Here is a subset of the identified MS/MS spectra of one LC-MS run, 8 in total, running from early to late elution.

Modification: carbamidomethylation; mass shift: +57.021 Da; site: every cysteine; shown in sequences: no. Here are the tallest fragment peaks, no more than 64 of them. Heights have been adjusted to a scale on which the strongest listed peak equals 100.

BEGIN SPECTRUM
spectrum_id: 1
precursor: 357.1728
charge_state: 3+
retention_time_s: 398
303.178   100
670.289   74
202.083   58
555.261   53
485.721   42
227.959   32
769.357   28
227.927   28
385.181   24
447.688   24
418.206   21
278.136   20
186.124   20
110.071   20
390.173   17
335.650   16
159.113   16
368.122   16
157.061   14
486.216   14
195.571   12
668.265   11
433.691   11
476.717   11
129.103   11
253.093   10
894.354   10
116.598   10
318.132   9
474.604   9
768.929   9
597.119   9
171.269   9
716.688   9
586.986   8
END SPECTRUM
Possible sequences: {"VSNVDHDQR": "very strong"}
Calculated monoisotopic mass: 1068.4948 Da
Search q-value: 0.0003
Order not fixed by the main ion series: S2-N3, Q8-R9
Explained peaks:
mz,ion
110.071,imm H
159.113,a2
202.083,internal-SN
253.093,internal-DH
278.136,y4^2+
303.178,y2
335.650,y5^2+
368.122,internal-DHD
385.181,y6^2+
418.206,y3
433.691,y7-NH3^2+
476.717,y8-H2O^2+
485.721,y8^2+
555.261,y4
670.289,y5
769.357,y6

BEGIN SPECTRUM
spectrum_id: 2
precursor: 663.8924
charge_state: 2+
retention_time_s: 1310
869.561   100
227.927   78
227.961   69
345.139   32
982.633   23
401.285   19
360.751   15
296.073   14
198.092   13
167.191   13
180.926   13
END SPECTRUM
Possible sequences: {"SEQLPKKDIIR": "strong"}
Calculated monoisotopic mass: 1325.7667 Da
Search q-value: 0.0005
Source protein: peptidylprolyl isomerase (Fkbp3, A0AAX6TET3)
Order not fixed by the main ion series: S1-Q3, P5-D8, I9-R11
Explained peaks:
mz,ion
345.139,b3
401.285,y3
869.561,y7
982.633,y8

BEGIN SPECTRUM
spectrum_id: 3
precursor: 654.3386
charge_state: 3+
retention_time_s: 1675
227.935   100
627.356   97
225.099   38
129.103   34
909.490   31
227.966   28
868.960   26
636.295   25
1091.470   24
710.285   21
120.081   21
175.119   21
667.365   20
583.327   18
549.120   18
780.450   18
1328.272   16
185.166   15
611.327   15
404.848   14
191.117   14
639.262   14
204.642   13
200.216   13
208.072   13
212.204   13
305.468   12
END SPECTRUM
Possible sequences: {"SHDQNQLTKELQQHVR": "strong"}
Calculated monoisotopic mass: 1959.9875 Da
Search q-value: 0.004
Source protein: medium-chain acyl-CoA ligase (Acsm1, A0AAX6PPW5)
Order not fixed by the main ion series: S1-H2, D3-Q6, L7-K9, Q12-V15
Explained peaks:
mz,ion
175.119,y1
225.099,b2
667.365,y5
710.285,b6
780.450,y6
868.960,y14^2+
909.490,y7

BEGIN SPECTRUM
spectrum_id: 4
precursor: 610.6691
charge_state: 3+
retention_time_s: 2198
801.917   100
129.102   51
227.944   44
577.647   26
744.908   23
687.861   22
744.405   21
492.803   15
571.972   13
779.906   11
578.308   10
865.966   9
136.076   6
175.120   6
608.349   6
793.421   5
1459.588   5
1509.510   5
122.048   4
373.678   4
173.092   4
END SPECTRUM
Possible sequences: {"VKDLCTELRATVATPR": "strong"}
Calculated monoisotopic mass: 1828.9829 Da
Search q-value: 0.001
Order not fixed by the main ion series: C5-E7, L8-P15
Explained peaks:
mz,ion
173.092,internal-AT
175.120,y1
492.803,y9^2+
577.647,y15^3+
687.861,y12^2+
744.405,y13^2+
744.908,y13^2+ M+1
801.917,y14^2+
865.966,y15^2+

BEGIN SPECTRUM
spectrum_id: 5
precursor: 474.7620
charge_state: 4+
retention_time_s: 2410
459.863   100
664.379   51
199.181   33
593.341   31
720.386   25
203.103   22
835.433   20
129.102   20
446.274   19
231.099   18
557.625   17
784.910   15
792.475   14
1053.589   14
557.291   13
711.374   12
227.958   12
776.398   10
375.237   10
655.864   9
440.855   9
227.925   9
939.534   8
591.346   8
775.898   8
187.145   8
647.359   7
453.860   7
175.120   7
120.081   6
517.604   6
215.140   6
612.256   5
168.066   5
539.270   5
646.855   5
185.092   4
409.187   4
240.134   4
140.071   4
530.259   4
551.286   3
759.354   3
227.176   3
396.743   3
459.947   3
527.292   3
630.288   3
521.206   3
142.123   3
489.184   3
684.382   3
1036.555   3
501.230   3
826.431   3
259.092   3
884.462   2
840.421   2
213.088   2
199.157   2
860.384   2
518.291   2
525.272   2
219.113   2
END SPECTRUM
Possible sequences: {"IITEEEKNFKAFASLR": "very strong"}
Calculated monoisotopic mass: 1895.0153 Da
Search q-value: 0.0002
Source protein: 60S ribosomal protein L13 (RPL13, G5API3)
Order not fixed by the main ion series: S14-L15
Explained peaks:
mz,ion
120.081,imm F
175.120,y1
187.145,internal-IT-CO
199.181,a2
203.103,internal-TE-CO
213.088,internal-TE-H2O
215.140,internal-IT
219.113,internal-AF
227.176,b2
231.099,internal-TE
259.092,internal-EE
375.237,y3
396.743,y7^2+
446.274,y4
489.184,internal-TEEE
501.230,internal-EEKN
518.291,y9-H2O^2+
527.292,y9^2+
557.291,y14^3+
557.625,y14^3+ M+1
591.346,y10^2+
593.341,y5
646.855,y11-H2O^2+
647.359,y6-NH3
655.864,y11^2+
664.379,y6
720.386,y12^2+
775.898,y13-H2O^2+
776.398,y13-NH3^2+
784.910,y13^2+
792.475,y7
826.431,b7-NH3
835.433,y14^2+
939.534,y8
1036.555,y9-NH3
1053.589,y9

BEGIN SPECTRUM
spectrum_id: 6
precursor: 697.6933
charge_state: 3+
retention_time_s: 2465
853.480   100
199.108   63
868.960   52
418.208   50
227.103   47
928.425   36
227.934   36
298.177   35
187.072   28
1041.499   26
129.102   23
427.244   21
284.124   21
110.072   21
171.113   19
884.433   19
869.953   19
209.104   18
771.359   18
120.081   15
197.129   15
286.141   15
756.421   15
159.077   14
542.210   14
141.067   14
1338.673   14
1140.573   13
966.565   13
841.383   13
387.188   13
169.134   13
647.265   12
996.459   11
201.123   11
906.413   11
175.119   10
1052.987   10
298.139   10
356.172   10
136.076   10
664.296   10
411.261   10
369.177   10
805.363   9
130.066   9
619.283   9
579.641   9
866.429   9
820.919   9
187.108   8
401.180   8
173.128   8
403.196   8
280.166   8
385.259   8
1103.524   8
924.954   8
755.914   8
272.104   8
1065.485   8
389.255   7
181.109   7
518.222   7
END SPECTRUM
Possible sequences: {"GAPEPEAEDTKIPLEELPR": "strong"}
Calculated monoisotopic mass: 2090.0532 Da
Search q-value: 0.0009
Source protein: NAD-dependent protein deacylase sirtuin-5, mitochondrial (Sirt5, G5BN47)
Order not fixed by the main ion series: G1-E4, P5-E6, A7-K11, L14-E16, L17-P18
Explained peaks:
mz,ion
175.119,y1
298.139,internal-APE
385.259,y3
427.244,y7^2+
542.210,internal-PEAED
755.914,y13^2+
756.421,y6
853.480,y7
868.960,y15^2+
966.565,y8

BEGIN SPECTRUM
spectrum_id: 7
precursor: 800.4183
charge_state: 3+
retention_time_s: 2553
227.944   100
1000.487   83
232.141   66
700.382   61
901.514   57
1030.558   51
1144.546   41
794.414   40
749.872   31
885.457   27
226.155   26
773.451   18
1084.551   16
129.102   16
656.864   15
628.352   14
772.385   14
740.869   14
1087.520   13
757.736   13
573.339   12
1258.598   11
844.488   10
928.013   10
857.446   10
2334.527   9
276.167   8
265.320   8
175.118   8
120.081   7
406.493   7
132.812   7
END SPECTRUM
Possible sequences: {"ERVCNLIDSGPKEGASILLDGR": "very strong"}
Calculated monoisotopic mass: 2398.2275 Da
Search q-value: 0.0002
Order not fixed by the main ion series: E1-C4, N5-L6, P11-K12, S16-I17, L18-D20
Explained peaks:
mz,ion
175.118,y1
226.155,internal-PK
232.141,y2
573.339,y5
628.352,y12^2+
656.864,y13^2+
700.382,y14^2+
740.869,b13-H2O^2+
749.872,b13^2+
772.385,b6
773.451,y7
794.414,p-H2O^3+
844.488,y8
885.457,b7
901.514,y9
928.013,y18^2+
1000.487,b8
1030.558,y10
1084.551,b20^2+
1087.520,b9
1144.546,b10

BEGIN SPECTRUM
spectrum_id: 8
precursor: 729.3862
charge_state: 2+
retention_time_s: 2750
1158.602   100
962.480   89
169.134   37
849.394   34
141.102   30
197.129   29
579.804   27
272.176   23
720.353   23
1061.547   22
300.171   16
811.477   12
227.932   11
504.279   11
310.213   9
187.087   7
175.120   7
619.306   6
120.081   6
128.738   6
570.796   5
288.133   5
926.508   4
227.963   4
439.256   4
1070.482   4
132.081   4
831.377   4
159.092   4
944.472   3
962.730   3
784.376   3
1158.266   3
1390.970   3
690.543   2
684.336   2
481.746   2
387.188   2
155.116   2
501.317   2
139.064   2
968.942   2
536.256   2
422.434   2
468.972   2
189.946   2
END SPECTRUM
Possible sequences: {"LWPVLETDEVTR": "very strong"}
Calculated monoisotopic mass: 1456.7562 Da
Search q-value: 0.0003
Order not fixed by the main ion series: L1-W2, E9-T11
Explained peaks:
mz,ion
159.092,imm W
169.134,internal-PV-CO
175.120,y1
197.129,internal-PV
272.176,a2
300.171,b2
310.213,internal-PVL
439.256,internal-PVLE
481.746,y8^2+
504.279,y4
570.796,y10-H2O^2+
579.804,y10^2+
619.306,y5
720.353,y6
831.377,y7-H2O
849.394,y7
944.472,y8-H2O
962.480,y8
1061.547,y9
1158.602,y10

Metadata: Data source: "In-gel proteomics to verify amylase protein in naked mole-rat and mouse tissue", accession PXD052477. Species listed for the study: Mus musculus and Heterocephalus glaber. Sample conditions: extract: in-gel tryptic digest. Proteins were subjected to digestion with trypsin. Fragmentation by HCD; spectra measured on Orbitrap Exploris 480.